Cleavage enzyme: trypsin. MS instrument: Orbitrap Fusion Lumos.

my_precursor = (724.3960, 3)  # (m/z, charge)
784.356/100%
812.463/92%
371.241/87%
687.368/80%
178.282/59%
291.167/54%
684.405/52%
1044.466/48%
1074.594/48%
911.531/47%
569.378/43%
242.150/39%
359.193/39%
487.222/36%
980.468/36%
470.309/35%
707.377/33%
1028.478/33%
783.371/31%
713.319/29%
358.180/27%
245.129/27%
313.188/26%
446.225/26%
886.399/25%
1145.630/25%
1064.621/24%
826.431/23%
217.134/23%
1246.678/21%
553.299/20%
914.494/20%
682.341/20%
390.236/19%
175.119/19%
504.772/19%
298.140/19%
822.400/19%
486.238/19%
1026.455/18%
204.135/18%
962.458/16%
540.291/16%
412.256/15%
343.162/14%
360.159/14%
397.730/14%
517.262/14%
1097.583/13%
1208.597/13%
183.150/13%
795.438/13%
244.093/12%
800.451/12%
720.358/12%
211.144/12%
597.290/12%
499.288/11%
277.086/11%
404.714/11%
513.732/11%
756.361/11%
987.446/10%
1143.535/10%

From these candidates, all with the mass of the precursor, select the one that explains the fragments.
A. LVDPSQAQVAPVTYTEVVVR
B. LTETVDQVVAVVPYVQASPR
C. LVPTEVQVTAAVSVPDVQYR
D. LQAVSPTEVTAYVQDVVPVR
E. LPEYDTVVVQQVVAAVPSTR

D (LQAVSPTEVTAYVQDVVPVR). The number of matched b and y ions is 1 for A, 2 for B, 1 for C, 16 for D and 3 for E.

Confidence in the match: 0.99
Identified fragments:
  175.119 y1+
  371.241 y3+
  470.309 y4+
  569.378 y5+
  684.405 y6+
  812.463 y7+
  911.531 y8+
  1074.594 y9+
  1145.630 y10+
  1246.678 y11+
  242.150 b2+
  313.188 b3+
  412.256 b4+
  499.288 b5+
  826.431 b8+
  1097.583 b11+
  795.438 y7-NH3+
  397.730 y7-H2O++
  343.162 internal VQD